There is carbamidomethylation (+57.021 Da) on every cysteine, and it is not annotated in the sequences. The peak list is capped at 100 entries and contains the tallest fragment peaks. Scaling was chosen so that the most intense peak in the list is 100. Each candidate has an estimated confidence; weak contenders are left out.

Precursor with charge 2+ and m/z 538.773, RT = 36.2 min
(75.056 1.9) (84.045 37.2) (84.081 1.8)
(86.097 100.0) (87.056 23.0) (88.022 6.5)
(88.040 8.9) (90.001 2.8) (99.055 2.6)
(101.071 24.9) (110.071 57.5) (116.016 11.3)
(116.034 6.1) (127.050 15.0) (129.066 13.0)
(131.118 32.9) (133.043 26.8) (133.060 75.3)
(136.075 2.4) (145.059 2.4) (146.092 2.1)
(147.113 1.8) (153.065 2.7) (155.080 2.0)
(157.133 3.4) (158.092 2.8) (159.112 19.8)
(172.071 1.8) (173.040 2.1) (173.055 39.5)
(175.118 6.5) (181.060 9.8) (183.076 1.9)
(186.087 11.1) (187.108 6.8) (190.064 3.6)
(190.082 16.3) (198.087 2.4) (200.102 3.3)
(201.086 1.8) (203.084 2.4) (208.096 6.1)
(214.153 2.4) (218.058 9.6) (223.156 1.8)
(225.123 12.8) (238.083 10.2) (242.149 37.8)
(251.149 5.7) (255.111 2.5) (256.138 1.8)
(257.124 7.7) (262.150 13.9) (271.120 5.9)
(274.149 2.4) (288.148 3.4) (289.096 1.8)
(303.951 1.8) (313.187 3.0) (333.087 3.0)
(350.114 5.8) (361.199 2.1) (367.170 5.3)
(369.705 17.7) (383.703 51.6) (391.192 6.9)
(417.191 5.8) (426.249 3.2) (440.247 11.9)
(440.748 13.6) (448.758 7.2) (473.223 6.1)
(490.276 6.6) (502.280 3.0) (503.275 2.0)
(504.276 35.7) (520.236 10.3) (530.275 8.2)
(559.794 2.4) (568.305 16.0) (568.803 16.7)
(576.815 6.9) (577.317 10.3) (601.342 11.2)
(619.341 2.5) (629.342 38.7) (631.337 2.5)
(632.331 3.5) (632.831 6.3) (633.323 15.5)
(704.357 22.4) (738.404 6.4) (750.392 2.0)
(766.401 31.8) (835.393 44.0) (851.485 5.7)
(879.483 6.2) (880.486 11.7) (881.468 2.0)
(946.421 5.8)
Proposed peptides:
  LQMAIEESR [fair]
  LQMALEESR [speculative]
Observed mass: 1075.531 Da
Peak labels under the best match:
  175.118 y1
  262.150 y2
  391.192 y3
  520.236 y4
  633.323 y5
  704.357 y6
  835.393 y7
  242.149 b2
  158.092 y1-17
  946.421 y8-17
  473.223 y8-18(2+)
  225.123 b2-17
  214.153 a2
  84.045 imm(E-18)
  86.097 imm(L/I)
  101.071 imm(Q)

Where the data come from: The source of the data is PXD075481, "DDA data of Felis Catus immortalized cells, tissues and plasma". Species sampled: Felis catus. Resource study building a PeptideAtlas of the domestic cat proteome from immortalized feline cell lines, several tissues and serum using DDA proteomics. Tissues come from a single healthy cat, acquired as technical replicate runs; the aim is identification coverage, not comparison between groups. Proteolysis: trypsin. MS/MS on Q Exactive HF, fragmentation by HCD.